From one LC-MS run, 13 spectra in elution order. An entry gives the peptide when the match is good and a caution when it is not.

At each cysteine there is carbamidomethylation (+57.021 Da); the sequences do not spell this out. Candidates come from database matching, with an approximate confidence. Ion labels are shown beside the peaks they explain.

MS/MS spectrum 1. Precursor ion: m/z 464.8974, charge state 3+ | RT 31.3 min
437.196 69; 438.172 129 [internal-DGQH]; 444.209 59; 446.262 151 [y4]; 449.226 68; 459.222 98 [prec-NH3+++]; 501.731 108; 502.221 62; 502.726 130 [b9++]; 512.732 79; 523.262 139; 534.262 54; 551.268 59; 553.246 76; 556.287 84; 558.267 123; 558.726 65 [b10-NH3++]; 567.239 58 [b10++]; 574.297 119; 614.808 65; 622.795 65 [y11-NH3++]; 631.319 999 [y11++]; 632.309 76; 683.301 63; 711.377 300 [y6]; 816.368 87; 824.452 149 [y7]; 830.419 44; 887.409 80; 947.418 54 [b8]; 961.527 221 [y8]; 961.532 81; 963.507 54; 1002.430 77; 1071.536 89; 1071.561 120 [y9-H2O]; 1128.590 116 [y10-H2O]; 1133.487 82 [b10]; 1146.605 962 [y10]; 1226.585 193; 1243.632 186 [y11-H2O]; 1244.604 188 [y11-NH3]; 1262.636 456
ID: MDGQHLHQGELK (0.99)
PTMs: none
Explained intensity: 62%
Neutral mass: 1391.670 Da

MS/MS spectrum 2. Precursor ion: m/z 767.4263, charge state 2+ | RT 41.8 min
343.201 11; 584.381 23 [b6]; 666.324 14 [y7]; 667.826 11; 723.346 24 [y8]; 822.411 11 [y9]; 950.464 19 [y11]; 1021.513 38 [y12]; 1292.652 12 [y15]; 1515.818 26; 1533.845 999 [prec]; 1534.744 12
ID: KIATVAGAVGGGYAGNK (0.90)
PTMs: none
Explained intensity: 95%
Neutral mass: 1532.838 Da

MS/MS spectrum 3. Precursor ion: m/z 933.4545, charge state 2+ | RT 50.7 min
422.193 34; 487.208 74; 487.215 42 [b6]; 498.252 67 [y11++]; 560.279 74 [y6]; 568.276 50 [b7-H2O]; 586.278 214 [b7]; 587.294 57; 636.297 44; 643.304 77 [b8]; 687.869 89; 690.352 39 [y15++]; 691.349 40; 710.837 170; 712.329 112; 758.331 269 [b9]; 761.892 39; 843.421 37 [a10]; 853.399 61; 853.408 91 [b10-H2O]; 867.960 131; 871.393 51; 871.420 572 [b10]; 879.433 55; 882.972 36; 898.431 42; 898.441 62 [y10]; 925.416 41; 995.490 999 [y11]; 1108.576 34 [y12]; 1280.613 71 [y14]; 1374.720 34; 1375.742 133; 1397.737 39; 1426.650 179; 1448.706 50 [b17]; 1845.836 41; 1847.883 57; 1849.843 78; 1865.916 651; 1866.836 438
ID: DTGAAAVGDIPPPGSAAADRG (0.90)
PTMs: none
Explained intensity: 50%
Neutral mass: 1864.894 Da

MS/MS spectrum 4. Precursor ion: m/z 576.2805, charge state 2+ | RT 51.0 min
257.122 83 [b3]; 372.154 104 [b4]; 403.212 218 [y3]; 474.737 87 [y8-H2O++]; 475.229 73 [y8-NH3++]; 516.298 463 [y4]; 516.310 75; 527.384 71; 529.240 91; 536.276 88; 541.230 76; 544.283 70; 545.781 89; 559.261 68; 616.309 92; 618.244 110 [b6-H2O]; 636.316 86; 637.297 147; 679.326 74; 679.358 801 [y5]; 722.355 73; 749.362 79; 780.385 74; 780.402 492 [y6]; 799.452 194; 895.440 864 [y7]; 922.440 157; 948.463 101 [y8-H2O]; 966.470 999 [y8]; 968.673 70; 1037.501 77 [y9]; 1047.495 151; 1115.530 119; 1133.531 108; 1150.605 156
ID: NAADTYLMPR (0.99)
PTMs: none
Explained intensity: 67%
Neutral mass: 1150.546 Da

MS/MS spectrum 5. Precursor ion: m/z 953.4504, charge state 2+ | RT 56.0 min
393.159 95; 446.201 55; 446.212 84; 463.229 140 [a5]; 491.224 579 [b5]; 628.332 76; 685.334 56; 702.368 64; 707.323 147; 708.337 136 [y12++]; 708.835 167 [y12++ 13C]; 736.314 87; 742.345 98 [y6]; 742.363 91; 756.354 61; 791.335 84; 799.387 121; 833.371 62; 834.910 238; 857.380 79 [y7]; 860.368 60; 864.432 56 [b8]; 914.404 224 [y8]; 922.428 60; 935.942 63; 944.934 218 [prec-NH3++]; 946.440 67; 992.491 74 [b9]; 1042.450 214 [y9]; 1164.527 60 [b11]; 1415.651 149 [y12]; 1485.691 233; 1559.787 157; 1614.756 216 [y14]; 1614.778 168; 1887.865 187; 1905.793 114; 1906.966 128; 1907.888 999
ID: YGAQAPLYQGDPYGSYR (0.90)
PTMs: none
Explained intensity: 40%
Neutral mass: 1904.886 Da

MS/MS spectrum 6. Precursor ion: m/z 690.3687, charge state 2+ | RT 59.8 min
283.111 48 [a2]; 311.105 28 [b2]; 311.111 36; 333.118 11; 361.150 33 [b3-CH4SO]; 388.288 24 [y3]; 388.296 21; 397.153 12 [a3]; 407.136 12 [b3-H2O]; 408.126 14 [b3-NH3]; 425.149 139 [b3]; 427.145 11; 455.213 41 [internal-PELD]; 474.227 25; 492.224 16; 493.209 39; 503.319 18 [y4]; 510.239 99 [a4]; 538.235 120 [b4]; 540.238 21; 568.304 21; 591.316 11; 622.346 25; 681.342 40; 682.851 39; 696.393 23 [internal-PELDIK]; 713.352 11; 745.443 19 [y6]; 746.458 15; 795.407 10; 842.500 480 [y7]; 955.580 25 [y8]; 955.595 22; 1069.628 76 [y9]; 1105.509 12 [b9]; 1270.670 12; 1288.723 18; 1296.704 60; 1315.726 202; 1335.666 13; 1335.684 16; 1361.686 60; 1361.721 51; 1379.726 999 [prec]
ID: M(ox)YNIPELDIKK (0.99)
PTMs: oxidation on M1
Explained intensity: 73%
Neutral mass: 1378.723 Da

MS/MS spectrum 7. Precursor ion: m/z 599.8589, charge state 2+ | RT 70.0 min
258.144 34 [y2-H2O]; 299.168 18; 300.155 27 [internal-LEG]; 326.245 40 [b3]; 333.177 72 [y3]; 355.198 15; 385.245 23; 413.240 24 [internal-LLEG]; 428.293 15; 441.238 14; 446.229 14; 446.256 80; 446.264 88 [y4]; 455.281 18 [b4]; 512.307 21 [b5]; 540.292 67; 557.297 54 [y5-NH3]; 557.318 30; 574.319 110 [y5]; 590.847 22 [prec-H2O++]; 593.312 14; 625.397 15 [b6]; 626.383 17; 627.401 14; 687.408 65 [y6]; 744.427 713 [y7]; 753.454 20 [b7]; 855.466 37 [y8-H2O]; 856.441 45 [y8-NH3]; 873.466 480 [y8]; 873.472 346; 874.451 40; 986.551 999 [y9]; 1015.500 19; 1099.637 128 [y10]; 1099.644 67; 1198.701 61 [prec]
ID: VLLEGLQLGEK (0.99)
PTMs: none
Explained intensity: 79%
Neutral mass: 1197.703 Da

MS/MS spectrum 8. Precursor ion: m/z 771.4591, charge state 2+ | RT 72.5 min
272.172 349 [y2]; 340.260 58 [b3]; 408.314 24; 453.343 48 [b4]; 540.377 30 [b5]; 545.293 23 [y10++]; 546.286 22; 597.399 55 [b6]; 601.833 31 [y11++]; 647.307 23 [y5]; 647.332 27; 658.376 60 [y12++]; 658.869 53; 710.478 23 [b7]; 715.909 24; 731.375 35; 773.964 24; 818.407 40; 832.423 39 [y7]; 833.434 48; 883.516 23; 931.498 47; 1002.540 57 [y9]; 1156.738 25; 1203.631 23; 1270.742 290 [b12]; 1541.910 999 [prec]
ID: LLLLSGIGKPYDPR (0.99)
PTMs: none
Explained intensity: 83%
Neutral mass: 1540.904 Da

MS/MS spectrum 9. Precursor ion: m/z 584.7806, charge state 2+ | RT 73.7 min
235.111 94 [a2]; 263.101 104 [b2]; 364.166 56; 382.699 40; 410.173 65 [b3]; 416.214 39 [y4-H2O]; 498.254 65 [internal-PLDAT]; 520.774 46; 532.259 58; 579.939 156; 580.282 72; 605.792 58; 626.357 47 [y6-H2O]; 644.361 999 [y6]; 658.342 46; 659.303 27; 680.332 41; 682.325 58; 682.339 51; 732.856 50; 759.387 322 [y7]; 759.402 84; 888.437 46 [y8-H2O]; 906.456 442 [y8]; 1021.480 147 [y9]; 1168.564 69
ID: FDFDPLDATK (0.90)
PTMs: none
Explained intensity: 72%
Neutral mass: 1167.547 Da

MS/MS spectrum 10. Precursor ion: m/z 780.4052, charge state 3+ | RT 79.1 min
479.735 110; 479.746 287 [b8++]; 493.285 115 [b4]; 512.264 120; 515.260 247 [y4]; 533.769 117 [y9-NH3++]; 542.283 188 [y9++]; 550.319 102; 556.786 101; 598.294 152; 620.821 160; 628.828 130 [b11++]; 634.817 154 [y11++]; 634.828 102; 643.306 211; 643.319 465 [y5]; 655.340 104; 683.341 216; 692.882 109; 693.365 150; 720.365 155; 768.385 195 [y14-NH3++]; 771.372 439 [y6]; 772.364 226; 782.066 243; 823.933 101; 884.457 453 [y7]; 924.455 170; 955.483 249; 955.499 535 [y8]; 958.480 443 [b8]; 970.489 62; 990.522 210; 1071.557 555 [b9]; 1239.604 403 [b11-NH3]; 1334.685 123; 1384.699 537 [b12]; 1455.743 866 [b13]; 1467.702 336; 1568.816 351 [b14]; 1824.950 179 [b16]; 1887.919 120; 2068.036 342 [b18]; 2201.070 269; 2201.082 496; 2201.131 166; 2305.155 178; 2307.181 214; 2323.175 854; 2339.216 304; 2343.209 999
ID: LHIEFFGNLGQQALQQNEPR (0.99)
PTMs: none
Explained intensity: 50%
Neutral mass: 2338.194 Da

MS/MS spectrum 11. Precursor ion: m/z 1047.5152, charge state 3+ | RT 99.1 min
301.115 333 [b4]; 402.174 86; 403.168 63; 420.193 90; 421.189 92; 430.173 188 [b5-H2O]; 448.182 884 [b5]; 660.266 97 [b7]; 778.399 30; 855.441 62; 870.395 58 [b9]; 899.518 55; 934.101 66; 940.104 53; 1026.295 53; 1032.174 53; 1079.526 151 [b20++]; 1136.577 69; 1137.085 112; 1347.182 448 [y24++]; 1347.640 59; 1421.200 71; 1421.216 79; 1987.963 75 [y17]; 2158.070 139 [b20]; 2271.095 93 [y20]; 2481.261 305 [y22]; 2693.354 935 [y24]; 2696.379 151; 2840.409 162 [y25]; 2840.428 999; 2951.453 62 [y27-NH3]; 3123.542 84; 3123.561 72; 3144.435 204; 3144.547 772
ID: DGGAFPDPILGLDWSYLKPDEPGPDELAR (0.60)
Neutral mass: 3139.524 Da

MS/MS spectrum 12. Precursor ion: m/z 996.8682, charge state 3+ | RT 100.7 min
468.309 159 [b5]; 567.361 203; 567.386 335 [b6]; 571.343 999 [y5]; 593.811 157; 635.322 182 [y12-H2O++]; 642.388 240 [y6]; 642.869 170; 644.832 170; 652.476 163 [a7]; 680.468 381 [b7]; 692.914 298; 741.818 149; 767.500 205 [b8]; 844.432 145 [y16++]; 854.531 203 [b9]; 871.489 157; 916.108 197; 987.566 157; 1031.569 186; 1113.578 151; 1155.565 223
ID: ALLIGVLSSLGNYVDSVTQEESAAPVEVK (0.90)
PTMs: none
Explained intensity: 58%
Neutral mass: 2987.583 Da

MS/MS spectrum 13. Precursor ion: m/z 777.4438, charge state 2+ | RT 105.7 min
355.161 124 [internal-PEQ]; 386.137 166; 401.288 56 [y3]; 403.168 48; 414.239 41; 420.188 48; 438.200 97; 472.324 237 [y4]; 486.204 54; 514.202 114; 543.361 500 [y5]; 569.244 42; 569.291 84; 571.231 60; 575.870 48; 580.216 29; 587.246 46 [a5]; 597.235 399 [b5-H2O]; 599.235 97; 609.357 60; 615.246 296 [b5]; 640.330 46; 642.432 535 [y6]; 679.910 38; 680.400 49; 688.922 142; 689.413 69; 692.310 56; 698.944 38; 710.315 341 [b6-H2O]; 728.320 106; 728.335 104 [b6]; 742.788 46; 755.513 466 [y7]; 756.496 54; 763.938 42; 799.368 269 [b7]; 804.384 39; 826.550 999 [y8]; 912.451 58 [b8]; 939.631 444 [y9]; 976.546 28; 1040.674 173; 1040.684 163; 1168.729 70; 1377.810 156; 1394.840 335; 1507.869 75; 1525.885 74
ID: (ac)-MPEQSLALVAALLR (0.99)
PTMs: acetylation on the N-terminus
Explained intensity: 64%
Neutral mass: 1552.873 Da

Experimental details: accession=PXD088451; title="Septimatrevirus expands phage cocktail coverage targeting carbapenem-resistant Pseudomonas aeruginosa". Proteolysis: trypsin. Instrument = timsTOF HT.